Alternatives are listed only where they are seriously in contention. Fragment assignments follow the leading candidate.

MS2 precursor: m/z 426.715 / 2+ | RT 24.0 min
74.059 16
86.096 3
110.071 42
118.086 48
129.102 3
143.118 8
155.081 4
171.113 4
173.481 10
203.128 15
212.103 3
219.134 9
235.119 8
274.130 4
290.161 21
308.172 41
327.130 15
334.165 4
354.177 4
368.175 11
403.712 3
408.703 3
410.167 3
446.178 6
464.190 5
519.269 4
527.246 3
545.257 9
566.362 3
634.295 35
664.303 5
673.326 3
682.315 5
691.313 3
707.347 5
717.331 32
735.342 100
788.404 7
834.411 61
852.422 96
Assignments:
118.086	y1
219.134	y2
334.165	y3
545.257	y6
682.315	y7
171.113	b2
308.172	b3
519.269	b6
634.295	b7
735.342	b8
368.175	b8++
527.246	y6-H2O
664.303	y7-H2O
290.161	b3-H2O
717.331	b8-H2O
143.118	a2
707.347	a8
852.422	prec
155.081	PG internal
212.103	PGG internal
235.119	HP internal
327.130	PGGD internal
74.059	imm T
110.071	imm H
Candidates, best first:
1. AVHPGGDTV [0.99]
Elemental formula: C36H57N11O13; Monoisotopic mass: 851.4137 Da; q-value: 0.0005; From protein: WD repeat-containing protein 1 (WDR1, O75083); Location: 452-460; Protein's organism: Homo sapiens; Order not fixed by the main ion series: A1-V2, P4-G6

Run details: Source species: Homo sapiens. Undigested sample; no protease applied. Acquired on Orbitrap Fusion.